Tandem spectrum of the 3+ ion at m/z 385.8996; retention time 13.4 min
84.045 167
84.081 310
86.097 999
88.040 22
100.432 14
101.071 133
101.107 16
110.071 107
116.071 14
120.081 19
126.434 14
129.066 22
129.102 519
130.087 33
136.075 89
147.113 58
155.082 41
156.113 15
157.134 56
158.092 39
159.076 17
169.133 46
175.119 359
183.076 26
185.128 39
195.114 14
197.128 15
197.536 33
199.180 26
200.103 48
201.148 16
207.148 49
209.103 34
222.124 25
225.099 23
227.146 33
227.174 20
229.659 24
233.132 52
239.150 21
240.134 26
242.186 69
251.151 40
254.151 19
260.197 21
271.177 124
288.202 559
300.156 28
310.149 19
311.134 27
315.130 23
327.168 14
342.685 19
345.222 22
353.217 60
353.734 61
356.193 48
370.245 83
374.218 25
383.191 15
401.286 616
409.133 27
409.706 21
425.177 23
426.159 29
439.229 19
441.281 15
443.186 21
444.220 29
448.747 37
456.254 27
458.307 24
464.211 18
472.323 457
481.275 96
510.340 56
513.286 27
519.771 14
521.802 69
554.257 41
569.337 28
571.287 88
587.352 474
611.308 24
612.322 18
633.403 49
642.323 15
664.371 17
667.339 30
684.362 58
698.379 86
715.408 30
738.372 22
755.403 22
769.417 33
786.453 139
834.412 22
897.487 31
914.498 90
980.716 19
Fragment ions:
175.119 y1+
288.202 y2+
401.286 y3+
201.148 y3++
472.323 y4+
587.352 y5+
715.408 y6+
786.453 y7+
914.498 y8+
521.802 y9++
242.186 b2+
370.245 b3+
441.281 b4+
569.337 b5+
684.362 b6+
342.685 b6++
755.403 b7+
158.092 y1-NH3+
271.177 y2-NH3+
698.379 y6-NH3+
769.417 y7-NH3+
897.487 y8-NH3+
448.747 y8-H2O++
513.286 y9-NH3++
353.217 b3-NH3+
667.339 b6-NH3+
738.372 b7-NH3+
157.134 internal AI-CO
185.128 internal AI
199.180 internal II-CO
200.103 internal QA
227.174 internal II
300.156 internal DAI
315.130 internal AQD
443.186 internal QAQD
456.254 internal KQAQ
84.045 imm. Q-NH3
84.081 imm. K-NH3
86.097 imm. L/I
88.040 imm. D
101.071 imm. Q
101.107 imm. K
Top candidate: LKQAQDAIIR 99%
Elemental formula: C50H90N16O15
Calculated monoisotopic mass: 1154.6772 Da
Precursor mass error: -0.2 ppm
Bond coverage: 9 of 9
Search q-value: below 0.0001
Protein's organism: Sordaria macrospora
Precursor neutral mass: 1154.677 Da

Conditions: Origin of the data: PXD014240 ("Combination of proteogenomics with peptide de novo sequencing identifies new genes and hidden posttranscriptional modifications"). The material is from Sordaria macrospora. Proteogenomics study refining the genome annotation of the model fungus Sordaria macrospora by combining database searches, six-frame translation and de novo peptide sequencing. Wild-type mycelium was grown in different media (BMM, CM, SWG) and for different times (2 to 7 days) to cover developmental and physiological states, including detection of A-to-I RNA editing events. Experimental condition: strain: R19027 (wild type); genotype: wild type; genome: PRJNA391581; material: mycelium; time: 7 days; medium: BMM liquid medium; method: trypsin digestion, pH 8. Enzyme used for proteolysis: trypsin.